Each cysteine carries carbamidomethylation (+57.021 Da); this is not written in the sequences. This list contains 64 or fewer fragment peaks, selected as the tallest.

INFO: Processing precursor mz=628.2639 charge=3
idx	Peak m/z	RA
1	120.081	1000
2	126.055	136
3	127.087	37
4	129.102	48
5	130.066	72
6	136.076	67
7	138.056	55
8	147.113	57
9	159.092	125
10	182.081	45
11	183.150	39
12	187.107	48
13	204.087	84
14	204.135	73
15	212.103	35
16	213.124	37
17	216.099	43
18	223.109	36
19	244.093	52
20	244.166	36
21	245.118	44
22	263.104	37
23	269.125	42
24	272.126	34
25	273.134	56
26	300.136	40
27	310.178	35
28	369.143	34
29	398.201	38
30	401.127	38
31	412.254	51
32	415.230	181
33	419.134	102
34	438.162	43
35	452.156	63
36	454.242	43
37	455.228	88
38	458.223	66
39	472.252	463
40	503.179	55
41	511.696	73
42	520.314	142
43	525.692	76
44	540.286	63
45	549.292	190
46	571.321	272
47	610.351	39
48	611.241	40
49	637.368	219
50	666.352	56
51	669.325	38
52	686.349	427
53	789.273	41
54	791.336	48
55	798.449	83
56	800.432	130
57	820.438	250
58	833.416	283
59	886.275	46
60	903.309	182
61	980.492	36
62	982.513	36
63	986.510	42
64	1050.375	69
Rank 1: NEM[+15.9949]HTCNFFDVGPNGK (secure, 99%)
Mods: oxidation on M3; Chemical formula: C79H115N23O27S2; Calculated monoisotopic mass: 1881.7774 Da; Mass error: -4.0 ppm; Share of listed intensity explained: 58%; Taxon: Aspergillus oryzae; Precursor neutral mass: 1881.770 Da; Order not fixed by the main ion series: N1-E2, M3-C6, P13-N14
Peak labels:
F immonium 120.081
y1-H2O 129.102
y1 147.113
y2-NH3 187.107
y2 204.135
PN internal 212.103
a2 216.099
b2 244.093
FD internal 263.104
GPN internal 269.125
DVG internal 272.126
y4-NH3 398.201
y4 415.230
b7²⁺ 452.156
y5-NH3 455.228
y5 472.252
b8²⁺ 525.692
y6 571.321
y7-NH3 669.325
y7 686.349
b6 789.273
y8 833.416
b7-NH3 886.275
b7 903.309
y9 980.492
b8 1050.375

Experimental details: Organisms in this study: Lathyrus oleraceus and Aspergillus oryzae RIB40. The study asks how spore inoculum size affects solid-state fermentation of whole yellow pea by Aspergillus oryzae, grown for 7 days. Aqueous extracts of colonized peas from different inoculum sizes were compared by secretome proteomics, alongside enzyme assays, colonization, biomass loss and sporulation. Experimental condition: material: aqueous extract of colonized pea; time: 7 days; medium: whole yellow pea (solid-state fermentation). Protease for the digest: trypsin. The measurements were made on Orbitrap Exploris 480.